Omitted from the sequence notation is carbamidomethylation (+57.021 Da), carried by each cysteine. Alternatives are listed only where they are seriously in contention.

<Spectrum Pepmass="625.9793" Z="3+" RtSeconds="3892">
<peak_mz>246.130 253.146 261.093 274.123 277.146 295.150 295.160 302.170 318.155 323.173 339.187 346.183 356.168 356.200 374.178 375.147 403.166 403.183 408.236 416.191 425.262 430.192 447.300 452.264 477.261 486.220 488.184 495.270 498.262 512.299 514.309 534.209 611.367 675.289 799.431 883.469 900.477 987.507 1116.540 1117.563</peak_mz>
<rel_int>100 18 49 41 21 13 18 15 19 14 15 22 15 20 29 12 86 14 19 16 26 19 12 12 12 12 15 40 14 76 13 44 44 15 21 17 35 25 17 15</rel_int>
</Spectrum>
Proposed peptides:
- CIEMLIESTGMVSLHR (0.99)
PTMs: only the fixed ones; Monoisotopic mass: 1874.9053 Da; Mass error: +5.8 ppm; Bond coverage: 10 of 15; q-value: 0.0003; Observed mass: 1874.916 Da
Annotated peaks:
| m/z | ion |
|---|---|
| 425.26 | y3 |
| 512.30 | y4 |
| 611.37 | y5 |
| 799.43 | y7 |
| 900.48 | y8 |
| 987.51 | y9 |
| 1116.54 | y10 |
| 274.12 | b2 |
| 403.17 | b3 |
| 534.21 | b4 |
| 295.15 | y2-17 |
| 408.24 | y3-17 |
| 495.27 | y4-17 |
| 246.13 | a2 |
| 261.09 | internal EM |
| 356.17 | internal IEM-18 |
| 374.18 | internal IEM |

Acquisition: Cleaved with trypsin.